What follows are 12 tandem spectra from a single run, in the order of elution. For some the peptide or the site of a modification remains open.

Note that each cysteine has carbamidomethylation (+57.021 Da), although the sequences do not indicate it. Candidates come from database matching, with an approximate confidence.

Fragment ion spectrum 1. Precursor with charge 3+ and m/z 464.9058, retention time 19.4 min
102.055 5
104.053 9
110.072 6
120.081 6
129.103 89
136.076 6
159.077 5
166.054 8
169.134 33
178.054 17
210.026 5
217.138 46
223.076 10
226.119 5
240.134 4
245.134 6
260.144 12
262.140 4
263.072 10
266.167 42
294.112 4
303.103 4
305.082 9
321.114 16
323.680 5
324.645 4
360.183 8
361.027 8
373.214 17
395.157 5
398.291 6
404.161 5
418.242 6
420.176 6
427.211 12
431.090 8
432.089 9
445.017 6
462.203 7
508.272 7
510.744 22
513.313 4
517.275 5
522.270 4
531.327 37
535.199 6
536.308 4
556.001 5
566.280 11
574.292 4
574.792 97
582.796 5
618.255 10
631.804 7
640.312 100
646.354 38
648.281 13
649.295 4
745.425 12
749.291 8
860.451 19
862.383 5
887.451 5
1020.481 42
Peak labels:
* 104.053 = immonium M
* 217.138 = a2
* 245.134 = b2
* 260.144 = internal-MK
* 262.140 = y2
* 266.167 = y4 2+
* 323.680 = y5 2+
* 324.645 = b5 2+
* 373.214 = y6 2+
* 398.291 = internal-IRK
* 404.161 = internal-KCD
* 418.242 = y3
* 420.176 = internal-MKC
* 427.211 = y10 3+
* 510.744 = y8 2+
* 513.313 = y4-H2O
* 531.327 = y4
* 535.199 = internal-MKCD
* 574.792 = y9 2+
* 631.804 = y10-NH3 2+
* 640.312 = y10 2+
* 646.354 = y5
* 648.281 = b5
* 745.425 = y6
* 860.451 = y7
* 862.383 = b7
* 1020.481 = y8
Possible peptides:
1) IMKCDVDIRKD (near certain, 99%)
Calculated mass: 1391.6901 Da

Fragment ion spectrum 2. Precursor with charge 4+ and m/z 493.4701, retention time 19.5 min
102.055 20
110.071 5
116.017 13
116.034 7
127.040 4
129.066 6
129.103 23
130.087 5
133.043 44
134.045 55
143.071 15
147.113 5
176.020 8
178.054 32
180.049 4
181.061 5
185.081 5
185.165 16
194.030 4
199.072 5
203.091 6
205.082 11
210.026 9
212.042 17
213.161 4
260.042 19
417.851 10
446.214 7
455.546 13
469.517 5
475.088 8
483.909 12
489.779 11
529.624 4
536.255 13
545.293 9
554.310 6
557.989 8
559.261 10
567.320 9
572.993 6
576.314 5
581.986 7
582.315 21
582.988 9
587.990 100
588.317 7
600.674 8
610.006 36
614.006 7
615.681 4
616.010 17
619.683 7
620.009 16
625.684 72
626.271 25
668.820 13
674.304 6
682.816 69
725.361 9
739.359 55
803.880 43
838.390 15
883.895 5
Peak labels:
* 102.055 = immonium E
* 110.071 = immonium H
* 116.034 = y1-H2O
* 133.043 = immonium C(cam)
* 134.045 = y1
* 205.082 = y2
* 417.851 = b10 3+
* 455.546 = b11 3+
* 536.255 = b13 3+
* 626.271 = b10 2+
* 674.304 = b11-NH3 2+
* 682.816 = b11 2+
* 739.359 = b12 2+
* 803.880 = b13 2+
* 883.895 = b14 2+
Possible peptides:
1) KVHKECCHGDLLECAD (very likely, 90%)
Calculated mass: 1969.8445 Da | Protein's organism: Bos taurus

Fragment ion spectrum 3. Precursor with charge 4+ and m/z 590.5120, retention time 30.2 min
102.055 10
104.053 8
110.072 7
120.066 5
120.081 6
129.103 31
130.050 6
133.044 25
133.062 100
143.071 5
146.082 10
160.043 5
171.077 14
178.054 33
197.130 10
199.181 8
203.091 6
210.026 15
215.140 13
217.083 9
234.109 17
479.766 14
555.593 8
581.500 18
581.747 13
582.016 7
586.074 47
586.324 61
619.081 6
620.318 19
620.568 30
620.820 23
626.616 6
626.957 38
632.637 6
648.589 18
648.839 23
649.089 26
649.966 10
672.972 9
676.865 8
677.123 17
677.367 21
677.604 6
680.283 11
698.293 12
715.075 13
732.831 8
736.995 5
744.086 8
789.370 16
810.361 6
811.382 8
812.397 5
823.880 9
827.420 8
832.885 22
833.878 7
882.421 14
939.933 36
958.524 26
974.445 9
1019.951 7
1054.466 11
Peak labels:
* 102.055 = immonium E
* 104.053 = immonium M
* 133.044 = immonium C(cam)
* 133.062 = y1
* 217.083 = y2-NH3
* 234.109 = y2
* 555.593 = b13 3+
* 626.957 = b15 3+
* 732.831 = b11 2+
* 789.370 = b12 2+
* 823.880 = b13-H2O 2+
* 832.885 = b13 2+
* 882.421 = b14 2+
* 939.933 = b15 2+
* 1019.951 = b16 2+
* 1054.466 = b17-H2O 2+
Possible peptides:
1) MKDQCDKCREILSVDCSTN (very likely, 90%)
Calculated mass: 2358.0072 Da | Protein's organism: Homo sapiens

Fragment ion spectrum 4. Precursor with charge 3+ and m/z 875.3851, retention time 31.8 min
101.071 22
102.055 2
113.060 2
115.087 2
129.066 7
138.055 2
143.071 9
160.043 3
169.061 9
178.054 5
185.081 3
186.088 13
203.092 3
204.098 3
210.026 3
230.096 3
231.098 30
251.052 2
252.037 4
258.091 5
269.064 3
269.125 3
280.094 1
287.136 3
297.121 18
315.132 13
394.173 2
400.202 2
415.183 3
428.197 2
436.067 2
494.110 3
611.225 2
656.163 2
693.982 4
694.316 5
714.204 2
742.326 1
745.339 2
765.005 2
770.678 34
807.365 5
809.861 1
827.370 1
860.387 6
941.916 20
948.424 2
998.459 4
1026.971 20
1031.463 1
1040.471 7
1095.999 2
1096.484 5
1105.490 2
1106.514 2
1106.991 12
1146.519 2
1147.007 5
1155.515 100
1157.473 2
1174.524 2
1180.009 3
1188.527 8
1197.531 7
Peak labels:
* 101.071 = immonium Q
* 102.055 = a1
* 169.061 = b2-H2O
* 186.088 = internal-GQ
* 230.096 = internal-PC-CO
* 231.098 = y2
* 258.091 = internal-PC
* 287.136 = a3
* 297.121 = b3-H2O
* 315.132 = b3
* 394.173 = b4-H2O
* 415.183 = y4
* 428.197 = internal-PCGI
* 611.225 = b6-H2O
* 742.326 = b7
* 745.339 = y13 2+
* 770.678 = y20 3+
* 809.861 = y14 2+
* 860.387 = y15 2+
* 941.916 = y16 2+
* 998.459 = y17 2+
* 1026.971 = y18 2+
* 1096.484 = b19-H2O 2+
* 1105.490 = b19 2+
* 1106.991 = y19 2+
* 1146.519 = y20-H2O 2+
* 1147.007 = y20-NH3 2+
* 1155.515 = y20 2+
* 1188.527 = b21-H2O 2+
* 1197.531 = b21 2+
Possible peptides:
1) EGQPCGIYTERCGSGLRCQPSPD (very likely, 90%)
Calculated mass: 2623.1214 Da | Protein's organism: Homo sapiens

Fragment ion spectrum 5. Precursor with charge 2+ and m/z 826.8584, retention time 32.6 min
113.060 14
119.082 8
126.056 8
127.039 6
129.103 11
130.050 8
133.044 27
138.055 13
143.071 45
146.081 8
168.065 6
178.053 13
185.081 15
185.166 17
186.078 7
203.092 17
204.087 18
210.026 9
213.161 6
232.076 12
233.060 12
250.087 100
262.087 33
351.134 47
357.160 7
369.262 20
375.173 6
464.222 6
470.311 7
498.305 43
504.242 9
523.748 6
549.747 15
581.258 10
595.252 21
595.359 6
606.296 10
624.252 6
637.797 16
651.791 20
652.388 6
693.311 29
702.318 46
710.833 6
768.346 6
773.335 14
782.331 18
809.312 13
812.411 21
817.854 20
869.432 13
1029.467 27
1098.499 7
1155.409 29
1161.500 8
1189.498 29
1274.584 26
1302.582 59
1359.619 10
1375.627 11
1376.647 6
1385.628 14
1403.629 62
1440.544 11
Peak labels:
* 133.044 = immonium C(cam)
* 185.166 = a2
* 213.161 = b2
* 232.076 = y2-H2O
* 250.087 = y2
* 262.087 = internal-TC
* 351.134 = y3
* 357.160 = internal-CLT-H2O
* 369.262 = b3
* 375.173 = internal-CLT
* 464.222 = y4
* 470.311 = a4
* 498.305 = b4
* 595.252 = b10 2+
* 595.359 = b5
* 624.252 = y5
* 651.791 = b11 2+
* 652.388 = b6
* 693.311 = b12-H2O 2+
* 702.318 = b12 2+
* 773.335 = b13-H2O 2+
* 782.331 = b13 2+
* 812.411 = b7
* 817.854 = p-H2O 2+
* 869.432 = b8
* 1029.467 = b9
* 1155.409 = y10
* 1161.500 = a10
* 1189.498 = b10
* 1274.584 = a11
* 1302.582 = b11
* 1375.627 = a12
* 1385.628 = b12-H2O
* 1403.629 = b12
* 1440.544 = y12
Possible peptides:
1) LVREPGCGCCLTCA (near certain, 99%)
Calculated mass: 1651.6939 Da | Protein's organism: Homo sapiens

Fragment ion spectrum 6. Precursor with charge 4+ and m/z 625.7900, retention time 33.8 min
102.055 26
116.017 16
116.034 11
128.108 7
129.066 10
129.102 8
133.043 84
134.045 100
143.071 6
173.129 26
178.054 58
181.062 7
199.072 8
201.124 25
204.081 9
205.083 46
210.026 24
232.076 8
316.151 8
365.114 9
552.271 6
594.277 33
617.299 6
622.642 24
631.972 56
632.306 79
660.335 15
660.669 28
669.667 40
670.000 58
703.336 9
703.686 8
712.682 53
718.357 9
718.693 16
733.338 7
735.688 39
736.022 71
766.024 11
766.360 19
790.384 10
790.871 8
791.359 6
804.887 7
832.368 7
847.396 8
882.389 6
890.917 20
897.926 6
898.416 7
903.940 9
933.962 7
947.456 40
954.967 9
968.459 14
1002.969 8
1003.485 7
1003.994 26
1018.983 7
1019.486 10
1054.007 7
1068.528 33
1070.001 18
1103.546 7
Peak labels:
* 102.055 = immonium E
* 116.034 = y1-H2O
* 133.043 = immonium C(cam)
* 134.045 = y1
* 173.129 = a2
* 201.124 = b2
* 204.081 = internal-CA-CO
* 205.083 = y2
* 232.076 = internal-CA
* 316.151 = b3
* 365.114 = y3
* 594.277 = b15 3+
* 631.972 = b16 3+
* 632.306 = b16 3+ isotope
* 669.667 = b17 3+
* 670.000 = b17 3+ isotope
* 712.682 = b18 3+
* 766.024 = b19 3+
* 766.360 = b19 3+ isotope
* 804.887 = b13 2+
* 890.917 = b15 2+
* 947.456 = b16 2+
* 1003.994 = b17 2+
* 1068.528 = b18 2+
Possible peptides:
1) VTDLTKVHKECCHGDLLECAD (very likely, 90%)
Calculated mass: 2499.1192 Da | Protein's organism: Bos taurus

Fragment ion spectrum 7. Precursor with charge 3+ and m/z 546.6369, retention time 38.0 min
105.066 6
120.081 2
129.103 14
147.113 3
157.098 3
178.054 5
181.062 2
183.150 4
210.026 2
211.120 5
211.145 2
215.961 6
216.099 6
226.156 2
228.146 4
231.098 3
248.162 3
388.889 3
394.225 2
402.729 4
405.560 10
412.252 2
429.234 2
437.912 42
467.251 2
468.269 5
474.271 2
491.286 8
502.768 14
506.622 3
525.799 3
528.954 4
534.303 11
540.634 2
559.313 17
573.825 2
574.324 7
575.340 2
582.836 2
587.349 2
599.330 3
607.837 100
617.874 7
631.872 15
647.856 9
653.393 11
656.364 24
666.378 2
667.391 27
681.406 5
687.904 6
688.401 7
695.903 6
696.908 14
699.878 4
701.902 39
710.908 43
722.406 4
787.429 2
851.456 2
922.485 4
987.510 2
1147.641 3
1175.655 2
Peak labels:
* 120.081 = immonium F
* 129.103 = y1-H2O
* 147.113 = y1
* 216.099 = b2
* 248.162 = y2
* 394.225 = b7 2+
* 525.799 = y9 2+
* 540.634 = p-H2O 3+
* 574.324 = y10 2+
* 575.340 = y5
* 647.856 = y11 2+
* 722.406 = y6
* 851.456 = y7
* 922.485 = y8
* 1147.641 = y10
Possible peptides:
1) SQKFPKAEFVEVTK (very likely, 90%)
Calculated mass: 1636.8825 Da | Protein's organism: Bos taurus

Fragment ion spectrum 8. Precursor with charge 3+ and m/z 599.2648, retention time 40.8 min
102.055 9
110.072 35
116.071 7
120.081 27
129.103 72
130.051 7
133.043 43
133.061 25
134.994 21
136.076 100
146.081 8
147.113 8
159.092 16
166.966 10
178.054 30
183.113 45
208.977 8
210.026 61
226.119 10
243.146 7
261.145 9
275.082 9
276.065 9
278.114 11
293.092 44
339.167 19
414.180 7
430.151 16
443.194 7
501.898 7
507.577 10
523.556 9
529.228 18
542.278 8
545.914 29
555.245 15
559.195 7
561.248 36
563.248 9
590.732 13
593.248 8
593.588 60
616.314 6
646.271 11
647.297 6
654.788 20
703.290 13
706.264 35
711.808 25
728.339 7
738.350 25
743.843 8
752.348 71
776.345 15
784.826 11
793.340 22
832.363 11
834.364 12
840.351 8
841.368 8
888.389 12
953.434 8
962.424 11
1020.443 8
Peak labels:
* 102.055 = immonium E
* 110.072 = immonium H
* 120.081 = immonium F
* 133.043 = immonium C(cam)
* 133.061 = y1
* 136.076 = immonium Y
* 159.092 = immonium W
* 183.113 = a2
* 243.146 = internal-NK
* 275.082 = y2-H2O
* 276.065 = y2-NH3
* 278.114 = internal-YN
* 293.092 = y2
* 414.180 = internal-FEH
* 430.151 = y3
* 529.228 = y11 3+
* 542.278 = internal-KFEH
* 559.195 = y4
* 593.588 = p-NH3 3+
* 616.314 = b5
* 646.271 = y9-NH3 2+
* 654.788 = y9 2+
* 703.290 = y10-NH3 2+
* 706.264 = y5
* 711.808 = y10 2+
* 752.348 = b11 2+
* 776.345 = b6
* 784.826 = y11-NH3 2+
* 793.340 = y11 2+
* 832.363 = b12 2+
* 834.364 = y6
* 962.424 = b7
* 1020.443 = y7
Possible peptides:
1) [-17.0265]-QVYNKCWKFEHCN (near certain, 99%)
Calculated mass: 1794.7606 Da | Protein's organism: Homo sapiens

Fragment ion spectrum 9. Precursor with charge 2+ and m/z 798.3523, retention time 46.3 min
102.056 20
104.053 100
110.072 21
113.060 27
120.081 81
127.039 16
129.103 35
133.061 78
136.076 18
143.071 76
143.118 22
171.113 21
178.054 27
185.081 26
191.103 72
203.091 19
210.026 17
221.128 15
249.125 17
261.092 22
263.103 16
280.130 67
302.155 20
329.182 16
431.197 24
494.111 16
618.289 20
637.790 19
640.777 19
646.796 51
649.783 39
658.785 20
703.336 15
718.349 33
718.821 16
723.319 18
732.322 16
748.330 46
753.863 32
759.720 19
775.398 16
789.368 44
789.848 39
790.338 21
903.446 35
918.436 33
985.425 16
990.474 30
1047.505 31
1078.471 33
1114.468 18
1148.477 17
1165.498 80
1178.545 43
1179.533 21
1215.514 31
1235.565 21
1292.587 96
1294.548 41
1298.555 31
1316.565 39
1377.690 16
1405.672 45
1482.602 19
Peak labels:
* 102.056 = immonium E
* 104.053 = immonium M
* 110.072 = immonium H
* 120.081 = immonium F
* 133.061 = y1
* 143.118 = a2
* 171.113 = b2
* 221.128 = internal-TF-CO
* 249.125 = internal-TF
* 261.092 = internal-ME
* 263.103 = y2-NH3
* 280.130 = y2
* 302.155 = b3
* 431.197 = b4
* 649.783 = b12-H2O 2+
* 658.785 = b12 2+
* 723.319 = b13-H2O 2+
* 732.322 = b13 2+
* 748.330 = y6
* 918.436 = y8
* 985.425 = b9
* 1078.471 = y9
* 1114.468 = b10
* 1148.477 = y10-NH3
* 1165.498 = y10
* 1215.514 = b11
* 1294.548 = y11
* 1298.555 = b12-H2O
* 1316.565 = b12
* 1482.602 = y13
Possible peptides:
1) LGMESCGIHETTFN (near certain, 99%)
Calculated mass: 1594.6756 Da

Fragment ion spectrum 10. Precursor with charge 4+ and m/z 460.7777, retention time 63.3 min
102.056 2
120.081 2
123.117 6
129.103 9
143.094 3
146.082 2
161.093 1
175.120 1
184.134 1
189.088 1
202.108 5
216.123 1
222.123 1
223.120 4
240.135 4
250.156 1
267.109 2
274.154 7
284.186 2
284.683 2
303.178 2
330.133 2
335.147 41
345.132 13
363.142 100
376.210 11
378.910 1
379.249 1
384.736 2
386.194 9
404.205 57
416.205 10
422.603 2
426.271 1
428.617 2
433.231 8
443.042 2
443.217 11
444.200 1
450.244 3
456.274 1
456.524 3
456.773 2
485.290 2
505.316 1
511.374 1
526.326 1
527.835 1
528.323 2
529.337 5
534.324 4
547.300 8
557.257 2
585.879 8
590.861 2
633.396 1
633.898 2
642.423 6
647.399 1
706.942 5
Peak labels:
* 102.056 = immonium E
* 120.081 = immonium F
* 175.120 = y1
* 222.123 = b2-H2O
* 240.135 = b2
* 274.154 = y4 2+
* 303.178 = y2
* 428.617 = y10 3+
* 450.244 = y3
* 456.274 = p-H2O 4+
* 456.524 = p-NH3 4+
* 456.773 = p-NH3 4+ isotope
* 505.316 = y12 3+
* 529.337 = y8 2+
* 534.324 = y13 3+
* 547.300 = y4
* 557.257 = b5
* 585.879 = y9 2+
* 590.861 = b10 2+
* 642.423 = y10 2+
* 647.399 = b11 2+
* 706.942 = y11 2+
Possible peptides:
1) [-17.0265]-QKSTELLIRKLPFQR (near certain, 99%)
Calculated mass: 1839.0731 Da

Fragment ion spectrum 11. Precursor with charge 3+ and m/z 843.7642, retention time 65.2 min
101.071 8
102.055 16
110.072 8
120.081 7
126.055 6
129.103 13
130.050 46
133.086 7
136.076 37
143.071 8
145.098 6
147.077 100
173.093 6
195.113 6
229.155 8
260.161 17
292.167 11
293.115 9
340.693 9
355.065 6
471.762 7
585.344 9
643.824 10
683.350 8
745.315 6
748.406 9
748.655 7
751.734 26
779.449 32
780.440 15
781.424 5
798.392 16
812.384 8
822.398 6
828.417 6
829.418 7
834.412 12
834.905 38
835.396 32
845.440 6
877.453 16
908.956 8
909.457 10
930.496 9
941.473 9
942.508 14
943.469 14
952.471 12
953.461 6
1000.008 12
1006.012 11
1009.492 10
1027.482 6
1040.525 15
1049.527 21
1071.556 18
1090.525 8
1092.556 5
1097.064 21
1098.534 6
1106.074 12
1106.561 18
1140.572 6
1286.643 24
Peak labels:
* 101.071 = immonium Q
* 102.055 = immonium E
* 110.072 = immonium H
* 130.050 = y1-NH3
* 136.076 = immonium Y
* 145.098 = a2
* 147.077 = y1
* 173.093 = b2
* 260.161 = y2
* 292.167 = internal-PPP
* 585.344 = internal-PPPPPV
* 643.824 = y11 2+
* 683.350 = internal-PVSYHV
* 1090.525 = y9
* 1286.643 = y11
Possible peptides:
1) TAPPPPPPPVYEPVSYHVQESLQ (toss-up, 60%)

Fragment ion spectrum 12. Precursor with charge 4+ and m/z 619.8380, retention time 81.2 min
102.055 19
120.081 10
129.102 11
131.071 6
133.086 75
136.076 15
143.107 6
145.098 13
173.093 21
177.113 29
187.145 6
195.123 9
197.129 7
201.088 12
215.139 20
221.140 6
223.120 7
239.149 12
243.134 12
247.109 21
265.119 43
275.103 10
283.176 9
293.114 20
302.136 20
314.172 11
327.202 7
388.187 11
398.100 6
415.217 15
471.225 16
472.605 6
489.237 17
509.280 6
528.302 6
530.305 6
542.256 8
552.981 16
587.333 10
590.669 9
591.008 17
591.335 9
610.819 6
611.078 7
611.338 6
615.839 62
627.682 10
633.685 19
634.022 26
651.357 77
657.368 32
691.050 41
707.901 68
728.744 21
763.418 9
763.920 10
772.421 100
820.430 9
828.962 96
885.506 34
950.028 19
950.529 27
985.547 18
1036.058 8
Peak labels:
* 102.055 = a1
* 136.076 = immonium Y
* 145.098 = internal-TA-CO
* 173.093 = internal-TA
* 187.145 = internal-LT-CO
* 197.129 = internal-LT-H2O
* 201.088 = internal-AE
* 215.139 = internal-LT
* 243.134 = internal-EI
* 265.119 = a2
* 275.103 = b2-H2O
* 293.114 = b2
* 302.136 = internal-TAE
* 314.172 = internal-AEI
* 388.187 = b3-H2O
* 415.217 = internal-LTAE
* 489.237 = b4-H2O
* 530.305 = y9 2+
* 552.981 = y15 3+
* 587.333 = y10 2+
* 590.669 = y16 3+
* 591.008 = y16 3+ isotope
* 615.839 = y11 2+
* 633.685 = y17 3+
* 634.022 = y17 3+ isotope
* 651.357 = y12 2+
* 657.368 = y18 3+
* 691.050 = y19 3+
* 707.901 = y13 2+
* 728.744 = y20 3+
* 763.418 = y14-H2O 2+
* 763.920 = y14-H2O 2+ isotope
* 772.421 = y14 2+
* 828.962 = y15 2+
* 885.506 = y16 2+
* 950.028 = y17 2+
* 950.529 = y17 2+ isotope
* 985.547 = y18 2+
Possible peptides:
1) EYLTAEILELAGNAARDNKKTR (near certain, 99%)
Calculated mass: 2475.3082 Da

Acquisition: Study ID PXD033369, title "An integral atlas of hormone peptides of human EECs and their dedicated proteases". The sample material stems from Homo sapiens. Human ileum-derived organoids with doxycycline-inducible NEUROG3 were differentiated into enteroendocrine cells to study prohormone processing. CRISPR-Cas9 knockouts of hormone-processing proteases (PCSK1, PCSK2, PCSK1/PCSK2, CPE, CPB1 and others) were compared with parental and wild-type sibling clones by peptidomics of intracellular lysates and stimulated secretomes, in technical triplicates. The peptides under study were measured in the absence of a protease digestion step. Spectra from Orbitrap Exploris 480.